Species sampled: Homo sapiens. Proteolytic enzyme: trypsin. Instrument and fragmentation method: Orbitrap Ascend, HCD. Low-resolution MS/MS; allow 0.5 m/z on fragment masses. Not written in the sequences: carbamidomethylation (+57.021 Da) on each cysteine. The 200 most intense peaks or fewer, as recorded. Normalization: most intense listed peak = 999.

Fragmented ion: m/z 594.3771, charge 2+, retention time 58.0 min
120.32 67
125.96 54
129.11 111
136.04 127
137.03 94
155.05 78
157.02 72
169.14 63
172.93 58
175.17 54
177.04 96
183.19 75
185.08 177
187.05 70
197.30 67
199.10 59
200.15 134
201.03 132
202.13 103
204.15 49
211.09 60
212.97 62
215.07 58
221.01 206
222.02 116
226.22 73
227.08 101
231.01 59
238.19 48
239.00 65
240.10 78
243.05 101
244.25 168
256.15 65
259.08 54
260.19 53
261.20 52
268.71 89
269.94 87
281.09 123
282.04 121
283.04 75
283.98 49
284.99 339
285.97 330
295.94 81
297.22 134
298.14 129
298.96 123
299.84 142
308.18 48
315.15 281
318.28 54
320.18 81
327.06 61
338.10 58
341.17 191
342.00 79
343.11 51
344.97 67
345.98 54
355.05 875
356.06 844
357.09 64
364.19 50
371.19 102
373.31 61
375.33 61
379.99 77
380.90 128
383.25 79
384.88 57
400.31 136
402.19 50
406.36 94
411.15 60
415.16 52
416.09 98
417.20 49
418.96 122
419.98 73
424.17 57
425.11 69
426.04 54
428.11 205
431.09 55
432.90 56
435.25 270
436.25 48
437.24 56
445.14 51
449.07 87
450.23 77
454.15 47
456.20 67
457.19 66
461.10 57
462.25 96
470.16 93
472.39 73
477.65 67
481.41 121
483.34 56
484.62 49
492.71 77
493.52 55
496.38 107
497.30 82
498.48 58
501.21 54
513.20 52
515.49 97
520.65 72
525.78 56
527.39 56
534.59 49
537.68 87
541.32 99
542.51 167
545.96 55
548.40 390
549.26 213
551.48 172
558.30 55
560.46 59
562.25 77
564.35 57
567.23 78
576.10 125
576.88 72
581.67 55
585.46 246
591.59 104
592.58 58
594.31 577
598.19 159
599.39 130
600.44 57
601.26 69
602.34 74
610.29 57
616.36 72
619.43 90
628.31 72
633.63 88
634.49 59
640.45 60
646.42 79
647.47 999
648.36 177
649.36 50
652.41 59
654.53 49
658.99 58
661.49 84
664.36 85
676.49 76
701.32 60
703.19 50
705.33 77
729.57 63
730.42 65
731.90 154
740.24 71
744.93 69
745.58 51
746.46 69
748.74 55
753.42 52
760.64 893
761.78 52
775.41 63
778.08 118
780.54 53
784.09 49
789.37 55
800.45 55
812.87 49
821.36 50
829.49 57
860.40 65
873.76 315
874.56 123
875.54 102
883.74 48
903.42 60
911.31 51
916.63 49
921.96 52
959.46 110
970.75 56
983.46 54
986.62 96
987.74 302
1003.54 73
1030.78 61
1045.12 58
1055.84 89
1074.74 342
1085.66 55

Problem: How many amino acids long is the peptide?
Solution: 10 residues in total.

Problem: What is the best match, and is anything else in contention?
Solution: ISNLIVLHLR(+10) - near certain, 99%

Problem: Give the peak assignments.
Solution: 183.19: b2-18, 185.08: y1, 297.22: b3-18, 315.15: b3, 380.90: y6^2, 400.31: a4, 428.11: b4, 435.25: y3, 436.25: y3 M+1, 541.32: b5, 548.40: y4, 585.46: prec-18^2, 640.45: b6, 647.47: y5, 648.36: y5 M+1, 760.64: y6, 761.78: y6 M+1, 873.76: y7, 986.62: b9-17, 987.74: y8, 1074.74: y9

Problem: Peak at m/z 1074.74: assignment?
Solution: The signal at m/z 1074.74 is annotated y9: the last 9 residues (SNLIVLHLR), charge 1+.

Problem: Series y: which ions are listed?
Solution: y1, y3, y4, y5, y6, y7, y8 and y9.

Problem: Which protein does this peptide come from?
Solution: DNA replication licensing factor MCM6 (MCM6, Q14566), residues 723 to 732.